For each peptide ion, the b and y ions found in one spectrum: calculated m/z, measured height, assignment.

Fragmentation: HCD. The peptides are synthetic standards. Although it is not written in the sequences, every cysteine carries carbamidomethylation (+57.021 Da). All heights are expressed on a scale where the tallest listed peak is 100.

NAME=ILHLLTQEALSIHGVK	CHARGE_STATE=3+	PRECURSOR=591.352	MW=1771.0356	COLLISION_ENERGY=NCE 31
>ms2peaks
147.113  23 "y1"
220.634  1 "y4^2"
227.175  14 "b2"
246.181  3 "y2"
277.176  1 "y5^2"
295.705  1 "b5^2"
303.203  42 "y3"
320.692  11 "y6^2"
346.229  13 "b6^2"
364.234  57 "b3"
377.235  17 "y7^2"
410.258  12 "b7^2"
412.753  6 "y8^2"
440.262  47 "y4"
474.779  16 "b8^2"
477.318  31 "b4"
510.298  16 "b9^2"
553.346  29 "y5"
590.402  27 "b5"
610.356  1 "b11^2"
640.378  100 "y6"
648.370  7 "y12^2"
691.450  20 "b6"
704.912  1 "y13^2"
735.427  6 "b13^2"
753.462  72 "y7"
763.938  1 "b14^2"
773.441  16 "y14^2"
813.472  2 "b15^2"
819.509  7 "b7"
824.499  47 "y8"
829.983  3 "y15^2"
948.551  25 "b8"
953.541  23 "y9"
1019.588  16 "b9"
1081.600  4 "y10"
1132.672  1 "b10"
1182.648  4 "y11"
1219.704  1 "b11"
1295.732  7 "y12"
1408.816  1 "y13"
$$$$

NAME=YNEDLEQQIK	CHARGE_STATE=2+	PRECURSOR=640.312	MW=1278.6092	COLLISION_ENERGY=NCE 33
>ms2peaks
147.113  100 "y1"
260.197  12 "y2"
278.114  43 "b2"
516.314  15 "y4"
645.357  23 "y5"
758.441  37 "y6"
873.468  35 "y7"
1002.510  42 "y8"
1116.553  12 "y9"
$$$$

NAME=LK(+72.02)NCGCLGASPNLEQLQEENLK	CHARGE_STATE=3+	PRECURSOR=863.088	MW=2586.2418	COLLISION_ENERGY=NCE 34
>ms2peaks
147.113  60 "y1"
260.197  23 "y2"
314.207  59 "b2"
374.240  37 "y3"
428.250  34 "b3"
503.282  56 "y4"
632.325  84 "y5"
645.302  15 "b5"
727.878  59 "y12^2"
760.384  92 "y6"
873.468  100 "y7"
1001.526  76 "y8"
1130.569  93 "y9"
1243.653  59 "y10"
1357.696  40 "y11"
1454.749  80 "y12"
$$$$

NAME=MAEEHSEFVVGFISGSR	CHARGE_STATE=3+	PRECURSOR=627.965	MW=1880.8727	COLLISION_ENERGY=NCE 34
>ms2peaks
175.119  31 "y1"
203.085  4 "b2"
319.172  14 "y3"
406.204  54 "y4"
407.655  3 "b7^2"
411.727  2 "y8^2"
481.190  4 "b8^2"
519.289  32 "y5"
598.229  13 "b5"
666.357  23 "y6"
685.261  5 "b6"
723.378  100 "y7"
814.304  22 "b7"
822.447  39 "y8"
921.515  4 "y9"
961.372  51 "b8"
1060.440  31 "b9"
1068.584  2 "y10"
1159.509  4 "b10"
1216.530  9 "b11"
1284.658  2 "y12"
1363.599  2 "b12"
$$$$

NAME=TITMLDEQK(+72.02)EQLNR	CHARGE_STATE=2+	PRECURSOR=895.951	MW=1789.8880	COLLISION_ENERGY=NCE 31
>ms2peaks
175.119  72 "y1"
215.139  74 "b2"
289.162  43 "y2"
316.187  84 "b3"
402.246  32 "y3"
447.227  26 "b4"
494.265  4 "y7^2"
530.305  44 "y4"
558.786  3 "y8^2"
560.311  8 "b5"
659.347  57 "y5"
672.841  3 "y10^2"
675.338  5 "b6"
788.885  7 "y12^2"
859.463  51 "y6"
932.439  2 "b8"
987.522  35 "y7"
1116.564  57 "y8"
1132.555  6 "b9"
1231.591  100 "y9"
1261.598  1 "b10"
1344.675  68 "y10"
1389.657  2 "b11"
1475.716  28 "y11"
1502.741  2 "b12"
1576.764  45 "y12"
$$$$

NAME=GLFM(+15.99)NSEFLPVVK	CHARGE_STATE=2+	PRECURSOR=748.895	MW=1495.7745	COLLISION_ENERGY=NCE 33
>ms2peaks
147.113  25 "y1"
171.113  7 "b2"
246.181  32 "y2"
318.181  21 "b3"
442.302  100 "y4"
555.386  13 "y5"
702.455  13 "y6"
831.497  11 "y7"
918.529  20 "y8"
1032.572  33 "y9"
1179.608  8 "y10"
$$$$

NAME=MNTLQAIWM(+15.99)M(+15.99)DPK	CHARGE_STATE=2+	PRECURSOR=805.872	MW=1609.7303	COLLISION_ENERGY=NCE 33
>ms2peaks
147.113  18 "y1"
244.166  100 "y2"
246.091  62 "b2"
347.138  71 "b3"
359.193  11 "y3"
460.222  8 "b4"
506.228  21 "y4"
588.281  5 "b5"
653.263  13 "y5"
659.318  6 "b6"
839.343  48 "y6"
952.427  30 "y7"
958.482  9 "b8"
1023.464  57 "y8"
1151.522  23 "y9"
1264.606  11 "y10"
$$$$

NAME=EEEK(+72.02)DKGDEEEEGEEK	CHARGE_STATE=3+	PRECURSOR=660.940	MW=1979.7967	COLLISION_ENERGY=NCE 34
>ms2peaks
147.113  44 "y1"
259.092  46 "b2"
276.155  77 "y2"
388.135  7 "b3"
405.198  6 "y3"
462.219  96 "y4"
591.262  90 "y5"
631.257  15 "b10^2"
639.770  31 "y11^2"
697.284  60 "y12^2"
720.305  100 "y6"
797.342  61 "y13^2"
849.347  56 "y7"
861.863  57 "y14^2"
926.384  13 "y15^2"
978.390  27 "y8"
1003.421  13 "b8"
1093.417  11 "y9"
1132.464  8 "b9"
1150.438  58 "y10"
1278.533  7 "y11"
1393.560  10 "y12"
$$$$

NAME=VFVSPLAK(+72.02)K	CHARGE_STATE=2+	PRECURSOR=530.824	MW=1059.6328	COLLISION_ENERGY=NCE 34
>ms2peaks
147.113  13 "y1"
247.144  100 "b2"
314.705  21 "y5^2"
346.213  9 "b3"
347.229  47 "y2"
358.221  4 "y6^2"
418.266  32 "y3"
433.245  4 "b4"
531.350  8 "y4"
628.403  92 "y5"
715.435  73 "y6"
814.503  85 "y7"
961.572  19 "y8"
$$$$